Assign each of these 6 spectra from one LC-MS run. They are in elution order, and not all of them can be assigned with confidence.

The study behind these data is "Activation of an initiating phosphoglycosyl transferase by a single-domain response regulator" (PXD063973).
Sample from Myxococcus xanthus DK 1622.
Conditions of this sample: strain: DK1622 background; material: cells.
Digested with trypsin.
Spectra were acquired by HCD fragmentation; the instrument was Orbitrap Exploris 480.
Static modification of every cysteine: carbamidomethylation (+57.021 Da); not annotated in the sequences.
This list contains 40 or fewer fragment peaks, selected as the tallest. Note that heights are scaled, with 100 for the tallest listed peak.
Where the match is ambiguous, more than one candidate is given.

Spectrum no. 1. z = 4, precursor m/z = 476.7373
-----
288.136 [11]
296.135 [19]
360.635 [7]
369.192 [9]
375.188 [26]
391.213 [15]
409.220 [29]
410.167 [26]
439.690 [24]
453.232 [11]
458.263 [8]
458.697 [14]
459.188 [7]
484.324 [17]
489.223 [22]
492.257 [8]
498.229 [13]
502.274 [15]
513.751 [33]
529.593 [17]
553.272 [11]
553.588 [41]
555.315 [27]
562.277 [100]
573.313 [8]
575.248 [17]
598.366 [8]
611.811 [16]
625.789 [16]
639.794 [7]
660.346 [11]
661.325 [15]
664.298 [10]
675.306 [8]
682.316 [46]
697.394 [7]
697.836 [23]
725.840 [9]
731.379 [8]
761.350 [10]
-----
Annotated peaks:
mz,ion
458.263,y4
555.315,y5
697.394,y7
697.836,y14++
296.135,b3
409.220,b4
360.635,b7++
410.167,b8++
458.697,b9++
639.794,b13++
675.306,b14++
391.213,b4-H2O
492.257,b5-H2O
498.229,b10-H2O++
Possible sequences: {"HASLTGDVPPPPAAPPDVK with a potassium ion in place of a proton (+37.956 Da); the site is not settled": "90%"}
Neutral mass: 1902.920 Da

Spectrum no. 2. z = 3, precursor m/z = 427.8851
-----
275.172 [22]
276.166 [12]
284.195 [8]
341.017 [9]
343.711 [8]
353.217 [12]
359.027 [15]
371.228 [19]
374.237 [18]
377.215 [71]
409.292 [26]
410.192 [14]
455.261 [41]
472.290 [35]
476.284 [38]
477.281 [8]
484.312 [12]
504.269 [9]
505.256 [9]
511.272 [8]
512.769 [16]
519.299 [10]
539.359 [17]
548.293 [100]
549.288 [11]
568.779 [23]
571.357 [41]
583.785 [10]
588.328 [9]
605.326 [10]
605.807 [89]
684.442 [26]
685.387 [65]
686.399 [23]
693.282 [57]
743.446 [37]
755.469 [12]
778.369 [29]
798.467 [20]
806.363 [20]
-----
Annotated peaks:
mz,ion
276.166,y2
377.215,y3
476.284,y4
512.769,y9++
548.293,y10++
605.807,y11++
693.282,b7
806.363,b8
571.357,y5-H2O
778.369,a8
Possible sequences: {"ADADLANIVTTR, carrying a sodium ion in place of a proton (+21.982 Da) at an undetermined site": "90%"}
Neutral mass: 1280.633 Da

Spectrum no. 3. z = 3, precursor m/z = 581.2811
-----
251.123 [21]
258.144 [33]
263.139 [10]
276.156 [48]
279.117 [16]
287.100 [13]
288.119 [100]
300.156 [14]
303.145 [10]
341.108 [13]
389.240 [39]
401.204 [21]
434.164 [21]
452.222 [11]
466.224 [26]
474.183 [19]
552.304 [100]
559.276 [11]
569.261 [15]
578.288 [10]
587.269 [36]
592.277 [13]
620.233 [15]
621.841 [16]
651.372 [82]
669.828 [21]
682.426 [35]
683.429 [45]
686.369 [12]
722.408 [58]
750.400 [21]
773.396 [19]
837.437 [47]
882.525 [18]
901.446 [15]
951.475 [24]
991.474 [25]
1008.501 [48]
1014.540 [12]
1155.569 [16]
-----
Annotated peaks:
mz,ion
276.156,y2
389.240,y3
552.304,y4
651.372,y5
722.408,y6
837.437,y7
951.475,y8
1008.501,y9
1155.569,y10
578.288,y10++
288.119,b3
401.204,b4
587.269,b6
258.144,y2-H2O
991.474,y9-NH3
569.261,b6-H2O
559.276,a6
263.139,int(VY)
287.100,int(GND)
300.156,int(ALN[Deamidated])
434.164,int(FGND)
Possible sequences: {"SEALN[Deamidated]AFGNDAVYIEK": "95%"}
Elemental formula: C77H116N18O28 | Neutral mass: 1740.821 Da

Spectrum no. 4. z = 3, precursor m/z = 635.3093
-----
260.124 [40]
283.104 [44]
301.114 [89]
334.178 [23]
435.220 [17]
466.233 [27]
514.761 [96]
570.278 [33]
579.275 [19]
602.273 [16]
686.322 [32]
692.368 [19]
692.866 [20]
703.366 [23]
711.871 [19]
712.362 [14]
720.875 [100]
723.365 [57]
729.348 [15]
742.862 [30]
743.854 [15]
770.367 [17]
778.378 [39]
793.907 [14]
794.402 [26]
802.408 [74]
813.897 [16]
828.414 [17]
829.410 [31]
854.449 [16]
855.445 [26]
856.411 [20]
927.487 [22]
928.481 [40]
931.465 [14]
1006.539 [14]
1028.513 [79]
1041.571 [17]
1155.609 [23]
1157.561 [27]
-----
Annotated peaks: none
Possible sequences: no confident match
Neutral mass: 1902.906 Da

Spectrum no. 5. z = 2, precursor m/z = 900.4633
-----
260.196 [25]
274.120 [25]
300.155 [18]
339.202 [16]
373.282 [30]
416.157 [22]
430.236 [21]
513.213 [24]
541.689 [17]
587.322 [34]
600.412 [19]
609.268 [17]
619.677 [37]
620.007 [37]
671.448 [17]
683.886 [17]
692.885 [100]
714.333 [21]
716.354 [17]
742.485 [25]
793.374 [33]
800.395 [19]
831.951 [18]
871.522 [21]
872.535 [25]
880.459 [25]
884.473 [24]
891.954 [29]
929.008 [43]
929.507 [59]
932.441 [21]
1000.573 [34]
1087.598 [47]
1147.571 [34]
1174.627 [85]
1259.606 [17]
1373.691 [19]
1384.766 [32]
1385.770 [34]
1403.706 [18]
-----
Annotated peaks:
mz,ion
260.196,y2
373.282,y3
600.412,y5
671.448,y6
742.485,y7
871.522,y8
1000.573,y9
1087.598,y10
1174.627,y11
1384.766,y13
692.885,y13++
416.157,b4
513.213,b5
683.886,y13-H2O++
609.268,b6-NH3
274.120,a3
891.954,p-NH3++
1385.770,y13 iso1
Possible sequences: {"N[Ammonia-loss]GFNPLSSEEAANILIK": "35%", "NGFN[Ammonia-loss]PLSSEEAANILIK": "35%", "none of these": "30%"}
Neutral mass: 1798.912 Da

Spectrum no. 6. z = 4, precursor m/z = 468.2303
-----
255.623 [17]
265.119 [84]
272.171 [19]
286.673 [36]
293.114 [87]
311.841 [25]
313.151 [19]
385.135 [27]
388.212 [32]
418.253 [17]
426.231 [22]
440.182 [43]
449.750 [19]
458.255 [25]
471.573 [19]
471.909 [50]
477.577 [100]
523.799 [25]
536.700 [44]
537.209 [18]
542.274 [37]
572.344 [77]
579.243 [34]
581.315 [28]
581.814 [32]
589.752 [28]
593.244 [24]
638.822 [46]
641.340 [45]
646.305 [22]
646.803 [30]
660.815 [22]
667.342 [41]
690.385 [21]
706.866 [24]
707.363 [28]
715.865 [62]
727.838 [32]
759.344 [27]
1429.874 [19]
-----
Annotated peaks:
mz,ion
572.344,y6
286.673,y6++
581.315,y11++
638.822,y12++
667.342,y13++
715.865,y14++
293.114,b2
440.182,b3
458.255,y5-NH3
706.866,y14-H2O++
707.363,y14-NH3++
265.119,a2
313.151,int(PGSA)
426.231,int(PGSAL)
581.814,y11++ iso1
Possible sequences: {"YEFPGDDIPIIPGSALK, carrying a potassium ion in place of a proton (+37.956 Da) at an undetermined site": "40%", "none of these": "60%"}
Neutral mass: 1868.892 Da